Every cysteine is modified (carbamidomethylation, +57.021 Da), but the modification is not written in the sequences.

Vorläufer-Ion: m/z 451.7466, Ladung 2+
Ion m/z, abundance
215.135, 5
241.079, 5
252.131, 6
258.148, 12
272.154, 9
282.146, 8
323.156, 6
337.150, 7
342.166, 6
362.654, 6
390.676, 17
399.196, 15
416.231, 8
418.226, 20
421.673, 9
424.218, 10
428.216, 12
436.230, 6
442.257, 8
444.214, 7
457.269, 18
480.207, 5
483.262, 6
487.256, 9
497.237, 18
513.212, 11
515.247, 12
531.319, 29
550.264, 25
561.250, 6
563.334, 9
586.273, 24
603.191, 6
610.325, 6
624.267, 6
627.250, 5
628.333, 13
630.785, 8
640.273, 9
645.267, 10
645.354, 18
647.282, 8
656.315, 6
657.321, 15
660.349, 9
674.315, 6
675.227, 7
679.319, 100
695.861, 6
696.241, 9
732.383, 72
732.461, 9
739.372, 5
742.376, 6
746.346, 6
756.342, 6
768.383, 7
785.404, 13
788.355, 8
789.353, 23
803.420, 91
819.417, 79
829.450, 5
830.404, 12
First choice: VASNLEAAK, 90%
Mods: none; Elemental formula: C38H67N11O14; Monoisotopic mass: 901.4869 Da; Matched intensity: 29%
Annotated peaks:
418.226,y4
531.319,y5 +L
645.354,y6 +N
732.383,y7 +S
803.420,y8 +A
258.148,b3 +VAS
272.154,y3-17
628.333,y6-17
785.404,y8-18

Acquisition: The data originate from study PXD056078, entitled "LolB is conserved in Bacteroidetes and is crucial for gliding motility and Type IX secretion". The sample was sourced from Flavobacterium johnsoniae. Proteolytic enzyme: trypsin. Instrument for these spectra: timsTOF Pro.